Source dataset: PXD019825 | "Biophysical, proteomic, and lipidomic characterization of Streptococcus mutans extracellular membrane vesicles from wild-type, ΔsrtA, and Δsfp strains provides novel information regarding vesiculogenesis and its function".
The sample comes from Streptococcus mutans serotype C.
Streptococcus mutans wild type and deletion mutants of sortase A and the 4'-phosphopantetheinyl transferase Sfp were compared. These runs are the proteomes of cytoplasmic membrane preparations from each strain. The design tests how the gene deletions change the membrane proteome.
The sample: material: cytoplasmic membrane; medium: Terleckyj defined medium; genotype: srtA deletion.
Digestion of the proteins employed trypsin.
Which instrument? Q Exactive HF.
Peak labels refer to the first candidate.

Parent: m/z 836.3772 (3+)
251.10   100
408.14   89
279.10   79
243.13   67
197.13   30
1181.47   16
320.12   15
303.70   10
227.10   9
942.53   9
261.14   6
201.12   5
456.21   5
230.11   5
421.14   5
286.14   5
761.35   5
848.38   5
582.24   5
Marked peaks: 261.14 y2 +EL; 279.10 b2 +DY; 408.14 b3 +E; 848.38 b7; 243.13 y2-H2O; 251.10 a2; 227.10 int(PE); 230.11 int(TQ); 320.12 int(FGD); 421.14 int(SM[Oxidation]AD); 456.21 int(PETQ)
Candidate: DYELPETQTGFSM[Oxidation]ADLFGDIEL
Certainty: 0.60
Measured neutral mass: 2506.110 Da